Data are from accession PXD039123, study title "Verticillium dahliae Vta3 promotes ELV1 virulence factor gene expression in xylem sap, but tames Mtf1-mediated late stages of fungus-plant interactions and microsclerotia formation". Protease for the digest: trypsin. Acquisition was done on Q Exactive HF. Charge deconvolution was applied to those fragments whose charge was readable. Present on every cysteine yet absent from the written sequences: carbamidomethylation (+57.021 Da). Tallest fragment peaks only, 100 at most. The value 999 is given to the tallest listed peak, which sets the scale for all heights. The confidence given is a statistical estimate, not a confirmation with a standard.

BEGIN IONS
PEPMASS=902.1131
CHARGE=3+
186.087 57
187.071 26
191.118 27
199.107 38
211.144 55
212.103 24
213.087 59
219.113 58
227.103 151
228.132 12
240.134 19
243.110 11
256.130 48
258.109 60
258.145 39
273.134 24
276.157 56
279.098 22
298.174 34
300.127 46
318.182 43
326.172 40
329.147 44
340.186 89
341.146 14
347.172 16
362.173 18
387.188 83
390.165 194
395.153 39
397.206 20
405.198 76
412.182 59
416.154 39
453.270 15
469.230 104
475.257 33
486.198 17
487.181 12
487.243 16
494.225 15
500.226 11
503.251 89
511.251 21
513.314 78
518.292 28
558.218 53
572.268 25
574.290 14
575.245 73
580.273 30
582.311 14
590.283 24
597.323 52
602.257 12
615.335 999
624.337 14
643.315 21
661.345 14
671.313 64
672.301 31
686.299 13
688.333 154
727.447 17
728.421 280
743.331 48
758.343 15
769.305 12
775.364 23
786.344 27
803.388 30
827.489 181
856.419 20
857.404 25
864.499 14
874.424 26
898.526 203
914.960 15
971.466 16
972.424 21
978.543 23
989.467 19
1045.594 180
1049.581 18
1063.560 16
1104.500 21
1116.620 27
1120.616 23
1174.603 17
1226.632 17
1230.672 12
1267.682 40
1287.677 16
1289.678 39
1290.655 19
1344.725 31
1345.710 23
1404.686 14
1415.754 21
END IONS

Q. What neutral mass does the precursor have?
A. The value is 2703.317 Da, the product of (m/z − 1.00728) and 3.

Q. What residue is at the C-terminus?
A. The residue is lysine (K).

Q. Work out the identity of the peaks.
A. b2 186.087, int DA 187.071, int AF-CO 191.118, int PE-CO 199.107, int IP 211.144, int NP 212.103, int AF 219.113, int PE 227.103, int AGGG 243.110, y2-H2O 258.145, y2 276.157, int FAV 318.182, int PLE 340.186, int NPE 341.146, int GAFA 347.172, y3-H2O 387.188, int PEY 390.165, b4-NH3 395.153, y3 405.198, b4 412.182, int NWD 416.154, int IPLE 453.270, int PLEE 469.230, int PEYL 503.251, b5-NH3 558.218, b5 575.245, int PEYLS 590.283, y5-H2O 597.323, y5 615.335, b6-NH3 671.313, b6 688.333, y6 728.421, b7-NH3 758.343, b7 775.364, y7 827.489, b8-H2O 856.419, b8-NH3 857.404, b8 874.424, y8 898.526, y9 1045.594, y10 1116.620, y12 1230.672, y13 1287.677, y14 1344.725, y15 1415.754

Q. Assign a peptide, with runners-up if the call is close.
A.
1. ANPEYLSVNWDAGGGGAFAVIPLEEK [99%]

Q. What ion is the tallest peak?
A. m/z 615.335 corresponds to y5, i.e. the last 5 residues (PLEEK), charge 1+.

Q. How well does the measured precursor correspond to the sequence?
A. That is an error of -0.2 ppm, since the calculated m/z is 902.1133.